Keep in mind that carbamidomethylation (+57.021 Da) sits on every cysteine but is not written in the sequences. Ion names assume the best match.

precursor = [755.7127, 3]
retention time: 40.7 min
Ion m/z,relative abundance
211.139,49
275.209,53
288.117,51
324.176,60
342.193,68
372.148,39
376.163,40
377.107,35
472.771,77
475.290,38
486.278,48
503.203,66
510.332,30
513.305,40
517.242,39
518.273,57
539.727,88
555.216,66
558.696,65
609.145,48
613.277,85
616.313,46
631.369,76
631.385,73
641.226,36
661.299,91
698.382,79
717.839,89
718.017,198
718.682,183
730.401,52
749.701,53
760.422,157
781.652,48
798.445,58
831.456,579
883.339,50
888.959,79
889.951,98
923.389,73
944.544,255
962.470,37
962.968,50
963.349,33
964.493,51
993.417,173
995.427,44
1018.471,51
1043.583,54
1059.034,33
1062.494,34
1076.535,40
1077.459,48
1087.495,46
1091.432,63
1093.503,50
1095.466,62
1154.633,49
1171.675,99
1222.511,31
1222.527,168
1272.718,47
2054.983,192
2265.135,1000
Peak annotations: 275.209 -> y2; 475.290 -> y4; 631.385 -> y6; 760.422 -> y7; 831.456 -> y8; 944.544 -> y9; 472.771 -> y9++; 1171.675 -> y11; 1272.718 -> y12; 888.959 -> y17++; 962.470 -> y18++; 2054.983 -> y19; 1076.535 -> y20++; 718.017 -> y20+++; 993.417 -> b9; 1222.527 -> b11; 513.305 -> y10-H2O++; 1154.633 -> y11-NH3; 324.176 -> b3-H2O; 749.701 -> precursor-H2O+++; 2265.135 -> precursor; 962.968 -> y18++ M+1
Peptide matches:
  LPMFGCTDATQVLAEVGEAKK, 0.99
Monoisotopic mass: 2264.1181 Da | Error: -0.8 ppm | Share of listed intensity explained: 59% | Bond coverage: 13 of 20 | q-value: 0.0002 | Measured neutral mass: 2264.116 Da | Order not shown by the fragments: G5-A9, V16-G17, E18-A19

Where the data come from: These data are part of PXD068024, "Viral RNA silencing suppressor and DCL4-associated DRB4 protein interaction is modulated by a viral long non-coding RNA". The sample was taken from Nicotiana benthamiana. Sample conditions: material: leaf; treatment: TurboID-EYFP-p14 (bait); extract: streptavidin enrichment of biotinylated proteins; dose: 200 µM biotin; time: 40 h post-infiltration plus 6 h biotin; method: timsTOF Pro 2, DDA. enzyme=trypsin.